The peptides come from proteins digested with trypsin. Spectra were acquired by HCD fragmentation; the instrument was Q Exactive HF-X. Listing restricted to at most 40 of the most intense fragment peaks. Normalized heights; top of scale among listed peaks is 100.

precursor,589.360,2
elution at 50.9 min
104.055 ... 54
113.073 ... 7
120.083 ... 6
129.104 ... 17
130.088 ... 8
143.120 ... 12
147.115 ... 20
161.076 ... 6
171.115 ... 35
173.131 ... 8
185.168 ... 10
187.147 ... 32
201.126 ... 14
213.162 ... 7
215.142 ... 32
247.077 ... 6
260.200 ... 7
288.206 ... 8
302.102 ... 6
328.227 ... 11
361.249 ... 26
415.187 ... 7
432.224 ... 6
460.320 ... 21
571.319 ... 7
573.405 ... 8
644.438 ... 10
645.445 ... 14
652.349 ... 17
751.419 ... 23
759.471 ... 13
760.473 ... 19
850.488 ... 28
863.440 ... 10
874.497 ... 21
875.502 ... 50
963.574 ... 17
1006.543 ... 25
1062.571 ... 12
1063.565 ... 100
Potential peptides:
- TLIVVTQTFR (0.90)
PTMs: none; Elemental formula: C54H92N14O15; Order not shown by the fragments: T1-L2, T6-R10
Marked peaks: 652.349 -> y5, 751.419 -> y6, 850.488 -> y7, 963.574 -> y8, 215.142 -> b2, 328.227 -> b3, 187.147 -> a2, 120.083 -> immonium F
Looks chimeric with: IGMDDAIVTIK (2+), giving 147.115 -> y1, 171.115 -> b2, 260.200 -> y2, 361.249 -> y3, 460.320 -> y4, 573.405 -> y5, 644.438 -> y6, 759.471 -> y7, 874.497 -> y8